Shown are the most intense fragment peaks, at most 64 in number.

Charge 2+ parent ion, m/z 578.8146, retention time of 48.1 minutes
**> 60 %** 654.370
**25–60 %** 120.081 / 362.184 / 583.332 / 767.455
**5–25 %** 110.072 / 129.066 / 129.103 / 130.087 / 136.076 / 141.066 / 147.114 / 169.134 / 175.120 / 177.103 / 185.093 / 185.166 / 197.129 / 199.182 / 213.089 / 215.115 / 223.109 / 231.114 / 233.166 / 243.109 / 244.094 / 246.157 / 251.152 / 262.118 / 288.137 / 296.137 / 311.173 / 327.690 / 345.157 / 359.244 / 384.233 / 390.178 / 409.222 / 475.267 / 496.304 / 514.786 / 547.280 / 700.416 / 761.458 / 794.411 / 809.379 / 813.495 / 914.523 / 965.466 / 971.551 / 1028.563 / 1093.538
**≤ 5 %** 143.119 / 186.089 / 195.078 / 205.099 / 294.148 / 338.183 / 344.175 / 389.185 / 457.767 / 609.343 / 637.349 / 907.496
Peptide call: GAGGFIASHIAR (99%)
Modifications: none | Calculated mass: 1155.6149 Da | Precursor mass error: -0.2 ppm | Explained intensity: 68% | Cleavages seen: 10 of 11 | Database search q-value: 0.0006 | Cleavage: one end was not made by the enzyme
Identified fragments: 654.370 is y6 | 120.081 is imm F | 767.455 is y7 | 583.332 is y5 | 362.184 is a5 | 110.072 is imm H | 175.120 is y1 | 496.304 is y4 | 914.523 is y8 | 129.066 is b2 | 390.178 is b5 | 1028.563 is y10 | 243.109 is b4 | 384.233 is y7++ | 262.118 is internal-GGF | 246.157 is y2 | 971.551 is y9 | 514.786 is y10++ | 177.103 is internal-GF-CO | 359.244 is y3 | 409.222 is internal-IASH | 327.690 is y6++ | 215.115 is a4 | 296.137 is internal-ASH | 251.152 is internal-HI | 457.767 is y8++ | 186.089 is b3 | 205.099 is internal-GF | 637.349 is y6-NH3 | 338.183 is internal-SHI

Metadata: The sample was digested using trypsin. Precursors were fragmented using HCD.